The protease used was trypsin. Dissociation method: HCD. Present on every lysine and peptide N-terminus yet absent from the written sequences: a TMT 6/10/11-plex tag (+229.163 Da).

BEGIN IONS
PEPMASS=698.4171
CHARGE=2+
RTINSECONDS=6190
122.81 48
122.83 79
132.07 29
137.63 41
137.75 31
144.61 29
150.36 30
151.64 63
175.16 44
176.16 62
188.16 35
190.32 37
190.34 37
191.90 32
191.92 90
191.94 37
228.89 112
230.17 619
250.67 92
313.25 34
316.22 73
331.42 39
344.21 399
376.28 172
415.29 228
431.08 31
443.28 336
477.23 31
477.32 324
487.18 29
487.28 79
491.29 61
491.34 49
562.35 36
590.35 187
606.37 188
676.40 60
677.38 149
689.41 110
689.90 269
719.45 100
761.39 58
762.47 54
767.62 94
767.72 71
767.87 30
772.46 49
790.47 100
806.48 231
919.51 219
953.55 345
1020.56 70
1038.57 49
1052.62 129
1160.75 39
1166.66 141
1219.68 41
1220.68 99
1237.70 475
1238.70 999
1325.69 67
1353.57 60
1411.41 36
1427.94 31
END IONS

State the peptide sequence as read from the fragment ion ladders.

The 2+ precursor ion, m/z 698.4171, has neutral mass 1394.820 Da.

y ions, from the C-terminus, starting at water plus a proton (19.018):
y1 376.28: +357.26 = K(+229.16)
y2 477.32: +101.04 = T
y3 606.37: +129.05 = E
y4 719.45: +113.08 = L/I
y5 806.48: +87.03 = S
y6 953.55: +147.07 = F
y7 1052.62: +99.07 = V
Whole peptide (MH+) minus the last y ion: 343.21 = N with the terminal +229.16

b series | from N-terminus | start H+ (1.007):
b1 344.21: +343.20 = N with the terminal +229.16
b2 443.28: +99.07 = V
b3 590.35: +147.07 = F
b4 677.38: +87.03 = S
b5 790.47: +113.09 = L/I
b6 919.51: +129.04 = E
b7 1020.56: +101.05 = T
Taking water and the last b ion from MH+ leaves 357.26 = K(+229.16)

We match the spectrum to NVFSLETK, calculated mass 1394.818 Da. The masses do not tell L from I, so that choice is not read from the ladders.

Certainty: high, 99%
Fragment matches: 230.17 is tag ion; 316.22 is a1; 344.21 is b1; 376.28 is y1; 415.29 is a2; 443.28 is b2; 477.23 is internal FSLE; 477.32 is y2; 562.35 is a3; 590.35 is b3; 606.37 is y3; 677.38 is b4; 689.41 is precursor-H2O^2; 689.90 is precursor-NH3^2; 719.45 is y4; 762.47 is a5; 772.46 is b5-H2O; 790.47 is b5; 806.48 is y5; 919.51 is b6; 953.55 is y6; 1020.56 is b7; 1052.62 is y7